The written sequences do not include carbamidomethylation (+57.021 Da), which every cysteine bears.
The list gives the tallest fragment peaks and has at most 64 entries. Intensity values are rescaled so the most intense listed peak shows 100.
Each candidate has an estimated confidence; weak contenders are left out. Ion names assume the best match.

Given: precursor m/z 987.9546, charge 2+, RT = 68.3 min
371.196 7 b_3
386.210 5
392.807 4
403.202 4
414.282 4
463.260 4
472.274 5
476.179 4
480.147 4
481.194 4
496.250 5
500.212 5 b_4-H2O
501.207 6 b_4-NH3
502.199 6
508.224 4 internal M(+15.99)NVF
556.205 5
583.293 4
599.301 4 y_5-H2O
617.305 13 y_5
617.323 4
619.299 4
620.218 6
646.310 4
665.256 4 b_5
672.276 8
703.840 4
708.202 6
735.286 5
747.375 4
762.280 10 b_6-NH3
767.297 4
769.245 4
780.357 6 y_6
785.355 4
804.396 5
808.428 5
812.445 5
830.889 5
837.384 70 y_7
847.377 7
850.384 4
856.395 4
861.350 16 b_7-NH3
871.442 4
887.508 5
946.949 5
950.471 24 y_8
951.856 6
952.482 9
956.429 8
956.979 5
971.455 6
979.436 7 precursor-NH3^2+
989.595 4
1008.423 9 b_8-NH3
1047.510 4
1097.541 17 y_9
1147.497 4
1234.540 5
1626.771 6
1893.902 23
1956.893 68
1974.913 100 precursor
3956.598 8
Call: QLEM(+15.99)M(+15.99)NVFLGYEQANR (very likely)
Modifications: oxidation on M4 and oxidation on M5; Molecular formula: C84H131N23O28S2; Calculated monoisotopic mass: 1973.8975 Da; Explained intensity: 49%; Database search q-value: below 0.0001; From protein: Phospholipid scramblase family protein C343.06c (SPAC343.06c, Q9UT84); Position in protein: 84-99; Protein's organism: Schizosaccharomyces pombe; Neutral mass: 1973.895 Da

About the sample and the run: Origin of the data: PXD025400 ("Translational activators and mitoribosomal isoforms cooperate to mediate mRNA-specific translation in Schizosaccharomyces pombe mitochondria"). Sample from Schizosaccharomyces pombe 927. Sample conditions: material: mitochondria; extract: anti-cMyc immunoprecipitate. The digestion used trypsin. Instrument = timsTOF Pro.